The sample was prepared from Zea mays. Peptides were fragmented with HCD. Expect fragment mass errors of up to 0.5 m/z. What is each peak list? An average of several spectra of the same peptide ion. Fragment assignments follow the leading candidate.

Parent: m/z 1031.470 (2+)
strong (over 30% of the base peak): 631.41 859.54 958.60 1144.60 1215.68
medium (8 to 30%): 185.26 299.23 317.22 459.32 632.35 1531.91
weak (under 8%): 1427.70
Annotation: 317.22 (y3) | 459.32 (y5) | 631.41 (y7) | 859.54 (y9) | 958.60 (y10) | 1144.60 (y12) | 1215.68 (y13) | 1531.91 (y16) | 299.23 (y3-H2O) | 632.35 (y7 isotope)
ID: TAAGDDNSDADAVVETAAAAAR
Match probability: 90%
PTMs: none
Elemental formula: C81H132N26O37
Bonds covered: 8 of 21